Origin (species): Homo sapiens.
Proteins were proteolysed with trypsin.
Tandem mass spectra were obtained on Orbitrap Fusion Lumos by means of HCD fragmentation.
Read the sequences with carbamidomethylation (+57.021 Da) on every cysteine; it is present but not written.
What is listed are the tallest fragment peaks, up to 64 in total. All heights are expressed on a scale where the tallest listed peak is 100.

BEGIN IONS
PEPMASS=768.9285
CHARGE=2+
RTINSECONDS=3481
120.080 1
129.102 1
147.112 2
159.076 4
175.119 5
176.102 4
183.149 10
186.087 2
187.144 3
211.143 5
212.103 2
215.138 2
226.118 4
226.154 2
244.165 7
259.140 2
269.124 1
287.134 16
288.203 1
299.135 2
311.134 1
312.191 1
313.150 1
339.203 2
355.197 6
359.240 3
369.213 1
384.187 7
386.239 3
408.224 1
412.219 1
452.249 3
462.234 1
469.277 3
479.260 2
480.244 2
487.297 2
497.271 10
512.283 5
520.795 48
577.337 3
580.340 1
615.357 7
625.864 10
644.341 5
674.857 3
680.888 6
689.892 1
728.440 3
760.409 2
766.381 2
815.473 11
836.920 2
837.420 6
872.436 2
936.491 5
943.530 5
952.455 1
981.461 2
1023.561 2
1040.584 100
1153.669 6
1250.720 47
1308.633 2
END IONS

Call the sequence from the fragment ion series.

For the precursor at m/z 768.9285 in charge state 2+, the neutral mass is 1535.842 Da.

Starting from water plus a proton (19.018), the y series reads from the C-terminus:
y1 175.119: +156.101 = R
y2 288.203: +113.084 = L/I
y3 359.240: +71.037 = A
y4 487.297: +128.057 = Q
y5 615.357: +128.060 = Q
y6 728.440: +113.083 = L/I
y7 815.473: +87.033 = S
y8 943.530: +128.057 = Q
y9 1040.584: +97.054 = P
y10 1153.669: +113.085 = L/I
y11 1250.720: +97.051 = P
MH+ - last y ion: 286.13 = residues left unassigned

The b ions, taken from the N-terminus, build up from a proton (1.007):
b2 159.076: +158.069 = a gap (could be A + S, or G + T, in either order)
b3 287.134: +128.058 = Q
b4 384.187: +97.053 = P
b5 497.271: +113.084 = L/I

Reading, N- to C-terminus: [158.069 Da]QPLPQSLQQALR (unresolved stretches are given as masses). Each L may be isoleucine.

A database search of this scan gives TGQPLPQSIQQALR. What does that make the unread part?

- TG: calculated 158.069, observed 158.069
Total: 1535.842 Da calculated, 1535.842 Da from the precursor.

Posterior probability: 99%
Assigned peaks:
m/z 175.12: y1
m/z 288.20: y2
m/z 359.24: y3
m/z 487.30: y4
m/z 615.36: y5
m/z 728.44: y6
m/z 815.47: y7
m/z 943.53: y8
m/z 1040.58: y9
m/z 520.80: y9^2
m/z 1153.67: y10
m/z 577.34: y10^2
m/z 1250.72: y11
m/z 625.86: y11^2
m/z 689.89: y12^2
m/z 159.08: b2
m/z 287.13: b3
m/z 384.19: b4
m/z 497.27: b5
m/z 1023.56: y9-NH3
m/z 512.28: y9-NH3^2
m/z 680.89: y12-H2O^2
m/z 269.12: b3-H2O
m/z 479.26: b5-H2O
m/z 480.24: b5-NH3
m/z 259.14: a3
m/z 469.28: a5
m/z 760.41: parent-NH3^2
m/z 183.15: internal PL-CO
m/z 186.09: internal GQ
m/z 211.14: internal PL
m/z 226.12: internal QP
m/z 313.15: internal PQS
m/z 339.20: internal QPL